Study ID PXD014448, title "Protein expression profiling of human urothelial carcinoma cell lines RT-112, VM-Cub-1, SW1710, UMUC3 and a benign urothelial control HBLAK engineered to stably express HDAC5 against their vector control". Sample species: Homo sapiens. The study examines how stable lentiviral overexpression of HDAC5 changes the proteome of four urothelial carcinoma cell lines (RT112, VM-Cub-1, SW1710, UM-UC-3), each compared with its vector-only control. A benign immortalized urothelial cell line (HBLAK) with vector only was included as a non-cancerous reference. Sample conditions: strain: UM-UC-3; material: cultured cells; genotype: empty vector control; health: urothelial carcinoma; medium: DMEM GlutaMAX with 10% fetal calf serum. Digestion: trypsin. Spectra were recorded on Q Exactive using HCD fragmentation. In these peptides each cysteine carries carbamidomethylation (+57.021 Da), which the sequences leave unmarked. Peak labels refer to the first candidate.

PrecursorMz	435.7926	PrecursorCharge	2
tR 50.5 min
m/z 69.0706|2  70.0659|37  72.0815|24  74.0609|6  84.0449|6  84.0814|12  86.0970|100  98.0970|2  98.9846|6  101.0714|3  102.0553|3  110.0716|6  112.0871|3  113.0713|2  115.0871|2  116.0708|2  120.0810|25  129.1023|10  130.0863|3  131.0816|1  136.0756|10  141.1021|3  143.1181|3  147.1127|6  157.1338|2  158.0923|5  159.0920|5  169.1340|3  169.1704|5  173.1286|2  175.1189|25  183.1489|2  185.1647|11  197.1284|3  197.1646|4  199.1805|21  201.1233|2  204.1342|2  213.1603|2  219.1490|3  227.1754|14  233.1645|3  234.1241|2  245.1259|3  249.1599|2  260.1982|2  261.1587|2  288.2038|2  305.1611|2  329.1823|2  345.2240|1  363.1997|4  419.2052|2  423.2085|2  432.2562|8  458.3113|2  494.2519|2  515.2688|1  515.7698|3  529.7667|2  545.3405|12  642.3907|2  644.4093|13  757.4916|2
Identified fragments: 175.1189: y1 +R, 432.2562: y4 +GLS, 545.3405: y5 +I, 644.4093: y6 +V, 757.4916: y7 +L, 227.1754: b2 +IL, 158.0923: y1-NH3, 245.1259: y2-NH3, 199.1805: a2, 173.1286: internal LS-CO, 185.1647: internal LV-CO, 201.1233: internal LS, 213.1603: internal LV, 72.0815: V immonium, 86.0970: L/I immonium, 112.0871: R-NH3 immonium
Likeliest peptide: ILVIGLSR
Conf.: very high
PTMs: none
Elemental formula: C40H75N11O10
Share of listed intensity explained: 53%
Bonds covered: 5 of 7
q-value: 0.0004
Species: Homo sapiens
Neutral mass: 869.571 Da
Order not fixed by the main ion series: G5-S7